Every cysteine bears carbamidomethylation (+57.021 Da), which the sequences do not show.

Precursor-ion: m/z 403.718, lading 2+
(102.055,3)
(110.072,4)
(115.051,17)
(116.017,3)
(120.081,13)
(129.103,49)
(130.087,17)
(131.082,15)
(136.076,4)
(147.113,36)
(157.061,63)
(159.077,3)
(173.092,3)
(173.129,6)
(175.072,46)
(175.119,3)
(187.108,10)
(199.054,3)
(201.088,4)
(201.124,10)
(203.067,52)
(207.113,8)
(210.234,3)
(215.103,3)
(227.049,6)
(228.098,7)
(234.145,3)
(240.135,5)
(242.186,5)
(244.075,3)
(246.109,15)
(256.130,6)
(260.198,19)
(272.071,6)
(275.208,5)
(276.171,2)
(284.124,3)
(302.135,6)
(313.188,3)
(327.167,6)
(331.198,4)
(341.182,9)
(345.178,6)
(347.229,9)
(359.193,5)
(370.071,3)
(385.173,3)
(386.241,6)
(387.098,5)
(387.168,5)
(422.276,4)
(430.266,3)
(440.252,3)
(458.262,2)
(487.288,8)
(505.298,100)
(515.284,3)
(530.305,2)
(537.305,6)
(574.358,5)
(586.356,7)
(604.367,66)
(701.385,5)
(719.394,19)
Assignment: SDVASLSK
Assignment confidence: fairly high, 95%
Modified residues: none; Monoisotopic mass: 805.4181 Da; Explained intensity: 62%; Backbone bonds with an ion: 6 of 7; From protein: Uncharacterized protein LOC116291863 isoform X1 (LOC116291863, A0A6P8HQL1); Position in protein: 301-308; Observed mass: 805.421 Da
Marked peaks:
(102.055,3) [?]
(110.072,4) [?]
(115.051,17) [?]
(116.017,3) [?]
(120.081,13) [?]
(129.103,49) [y1-H2O]
(130.087,17) [y1-NH3]
(131.082,15) [AS-CO internal]
(136.076,4) [?]
(147.113,36) [y1]
(157.061,63) [?]
(159.077,3) [AS internal]
(173.092,3) [?]
(173.129,6) [SL-CO internal]
(175.072,46) [a2]
(175.119,3) [?]
(187.108,10) [DV-CO internal]
(199.054,3) [?]
(201.088,4) [?]
(201.124,10) [SL internal]
(203.067,52) [b2]
(207.113,8) [?]
(210.234,3) [?]
(215.103,3) [DV internal]
(227.049,6) [?]
(228.098,7) [?]
(234.145,3) [y2]
(240.135,5) [?]
(242.186,5) [?]
(244.075,3) [?]
(246.109,15) [?]
(256.130,6) [?]
(260.198,19) [?]
(272.071,6) [?]
(275.208,5) [?]
(276.171,2) [?]
(284.124,3) [b3-H2O]
(302.135,6) [b3]
(313.188,3) [?]
(327.167,6) [?]
(331.198,4) [?]
(341.182,9) [?]
(345.178,6) [?]
(347.229,9) [y3]
(359.193,5) [ASLS internal]
(370.071,3) [?]
(385.173,3) [?]
(386.241,6) [?]
(387.098,5) [?]
(387.168,5) [?]
(422.276,4) [?]
(430.266,3) [?]
(440.252,3) [?]
(458.262,2) [?]
(487.288,8) [y5-H2O]
(505.298,100) [y5]
(515.284,3) [?]
(530.305,2) [?]
(537.305,6) [?]
(574.358,5) [?]
(586.356,7) [y6-H2O]
(604.367,66) [y6]
(701.385,5) [y7-H2O]
(719.394,19) [y7]

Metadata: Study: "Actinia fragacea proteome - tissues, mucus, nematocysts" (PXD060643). The sample originates from Actinia fragacea. Conditions of this sample: extract: SDT buffer protein extract, trypsin digest. Digestion of the proteins employed trypsin. Data were collected with HCD fragmentation on Q Exactive HF.